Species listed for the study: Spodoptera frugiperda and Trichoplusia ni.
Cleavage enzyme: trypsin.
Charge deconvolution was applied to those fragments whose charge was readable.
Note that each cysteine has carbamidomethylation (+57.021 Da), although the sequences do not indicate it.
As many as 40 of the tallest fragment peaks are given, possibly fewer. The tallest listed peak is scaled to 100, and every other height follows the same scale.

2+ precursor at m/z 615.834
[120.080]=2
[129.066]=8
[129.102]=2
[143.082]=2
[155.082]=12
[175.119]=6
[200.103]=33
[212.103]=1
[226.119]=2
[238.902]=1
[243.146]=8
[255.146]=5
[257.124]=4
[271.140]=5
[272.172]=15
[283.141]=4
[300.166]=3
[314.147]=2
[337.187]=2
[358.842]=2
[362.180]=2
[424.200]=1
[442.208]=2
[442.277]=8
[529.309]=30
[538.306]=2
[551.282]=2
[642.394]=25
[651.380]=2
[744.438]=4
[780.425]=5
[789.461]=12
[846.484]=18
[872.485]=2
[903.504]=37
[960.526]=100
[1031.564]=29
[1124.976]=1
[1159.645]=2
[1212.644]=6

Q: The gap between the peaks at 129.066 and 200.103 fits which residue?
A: With a residue mass of 71.037, alanine (A) matches the gap of 71.037.

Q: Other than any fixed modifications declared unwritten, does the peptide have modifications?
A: None.

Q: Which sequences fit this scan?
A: AGAAGGGFLSGLPR
Match confidence: 0.99
Runners-up: none

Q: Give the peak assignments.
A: y1 = 175.119 | y2 = 272.172 | y4 = 442.277 | y5 = 529.309 | y6 = 642.394 | y7 = 789.461 | y8 = 846.484 | y9 = 903.504 | y10 = 960.526 | y11 = 1031.564 | b2 = 129.066 | b3 = 200.103 | b4 = 271.140 | b7 = 442.208 | y2-NH3 = 255.146 | a4 = 243.146 | int(AA) = 143.082 | int(GAAG) = 257.124 | imm. F = 120.080

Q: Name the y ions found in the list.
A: y1, y2, y4, y5, y6, y7, y8, y9, y10 and y11.